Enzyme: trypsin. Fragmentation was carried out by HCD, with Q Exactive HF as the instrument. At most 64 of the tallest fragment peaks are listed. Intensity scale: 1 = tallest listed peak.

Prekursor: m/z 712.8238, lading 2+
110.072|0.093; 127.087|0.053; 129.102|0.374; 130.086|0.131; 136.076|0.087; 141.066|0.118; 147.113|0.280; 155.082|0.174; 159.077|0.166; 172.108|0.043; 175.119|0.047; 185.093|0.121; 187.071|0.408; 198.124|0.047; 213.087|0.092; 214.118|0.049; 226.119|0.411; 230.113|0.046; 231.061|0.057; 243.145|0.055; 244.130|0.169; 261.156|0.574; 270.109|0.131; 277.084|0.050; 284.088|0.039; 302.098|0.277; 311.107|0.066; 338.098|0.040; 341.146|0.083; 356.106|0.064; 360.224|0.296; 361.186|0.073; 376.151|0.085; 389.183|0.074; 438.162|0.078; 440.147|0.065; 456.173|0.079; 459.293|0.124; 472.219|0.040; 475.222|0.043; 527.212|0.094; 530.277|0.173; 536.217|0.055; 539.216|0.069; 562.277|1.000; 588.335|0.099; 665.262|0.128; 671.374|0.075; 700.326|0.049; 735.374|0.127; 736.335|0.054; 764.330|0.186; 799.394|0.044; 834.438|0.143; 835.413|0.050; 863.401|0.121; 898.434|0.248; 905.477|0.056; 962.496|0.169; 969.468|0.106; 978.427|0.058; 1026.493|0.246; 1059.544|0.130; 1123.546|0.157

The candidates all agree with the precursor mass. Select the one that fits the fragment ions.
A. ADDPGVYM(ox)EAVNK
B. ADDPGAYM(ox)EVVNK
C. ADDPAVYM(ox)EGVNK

Selected: B, ADDPGAYM(ox)EVVNK.

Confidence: very strong, 99%
What each peak is: y1+ = 147.113 | y2+ = 261.156 | y3+ = 360.224 | y4+ = 459.293 | y5+ = 588.335 | y6+ = 735.374 | y7+ = 898.434 | y8+ = 969.468 | y9+ = 1026.493 | y10+ = 1123.546 | y10++ = 562.277 | b2+ = 187.071 | b3+ = 302.098 | b5+ = 456.173 | b6+ = 527.212 | y1-H2O+ = 129.102 | y1-NH3+ = 130.086 | y2-H2O+ = 243.145 | y2-NH3+ = 244.130 | y6-CH4SO+ = 671.374 | y7-CH4SO+ = 834.438 | y8-CH4SO+ = 905.477 | y9-CH4SO+ = 962.496 | y10-CH4SO+ = 1059.544 | y10-CH4SO++ = 530.277 | b3-H2O+ = 284.088 | b5-H2O+ = 438.162 | a2+ = 159.077 | PG-CO internal = 127.087 | PG internal = 155.082 | DP-CO internal = 185.093 | DP internal = 213.087 | VN internal = 214.118 | PGA internal = 226.119 | DD internal = 231.061 | DPG internal = 270.109 | M(ox)E internal = 277.084 | YM(ox) internal = 311.107 | DPGA internal = 341.146 | M(ox)EV internal = 376.151 | PGAY internal = 389.183 | YM(ox)E internal = 440.147 | M(ox)EVV internal = 475.222 | PGAYM(ox) internal = 536.217 | YM(ox)EV internal = 539.216 | PGAYM(ox)E internal = 665.262 | immonium Y = 136.076